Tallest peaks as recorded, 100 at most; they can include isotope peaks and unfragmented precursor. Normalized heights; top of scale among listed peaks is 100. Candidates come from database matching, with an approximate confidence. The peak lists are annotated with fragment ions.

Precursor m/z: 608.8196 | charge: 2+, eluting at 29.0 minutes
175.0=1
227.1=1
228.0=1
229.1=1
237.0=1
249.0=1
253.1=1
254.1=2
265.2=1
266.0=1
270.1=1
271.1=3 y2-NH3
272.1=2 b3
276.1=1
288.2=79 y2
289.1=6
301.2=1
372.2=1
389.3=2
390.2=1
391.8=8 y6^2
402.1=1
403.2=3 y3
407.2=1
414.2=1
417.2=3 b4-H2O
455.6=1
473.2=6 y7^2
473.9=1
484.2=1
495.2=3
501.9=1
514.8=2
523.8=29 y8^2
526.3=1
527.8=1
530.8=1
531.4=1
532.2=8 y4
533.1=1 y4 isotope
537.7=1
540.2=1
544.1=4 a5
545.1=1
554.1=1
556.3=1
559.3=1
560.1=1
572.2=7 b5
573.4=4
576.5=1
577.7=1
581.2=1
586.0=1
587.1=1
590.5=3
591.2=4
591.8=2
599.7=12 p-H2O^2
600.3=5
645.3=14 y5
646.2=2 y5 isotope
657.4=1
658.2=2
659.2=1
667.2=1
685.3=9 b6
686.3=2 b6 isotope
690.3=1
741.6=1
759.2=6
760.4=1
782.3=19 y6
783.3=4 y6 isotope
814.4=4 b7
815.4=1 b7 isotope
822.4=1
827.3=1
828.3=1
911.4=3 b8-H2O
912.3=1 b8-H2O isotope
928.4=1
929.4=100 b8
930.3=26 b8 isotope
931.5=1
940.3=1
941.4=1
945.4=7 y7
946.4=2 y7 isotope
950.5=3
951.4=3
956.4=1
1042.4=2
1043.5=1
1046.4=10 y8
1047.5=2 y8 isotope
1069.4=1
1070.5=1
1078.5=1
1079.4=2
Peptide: AVTYHLEDLR, high, 99%
Modifications: none | Precursor error: -0.1 ppm | Intensity explained: 80% | Cleavages seen: 7 of 9 | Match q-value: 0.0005 | Observed mass: 1215.625 Da

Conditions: Conditions of this sample: run type: standard; material: synthetic tryptic peptide pool. Acquisition: CID on Orbitrap Fusion ETD. The fragment scans are low resolution (about ±0.5 m/z). The peptides are synthetic standards.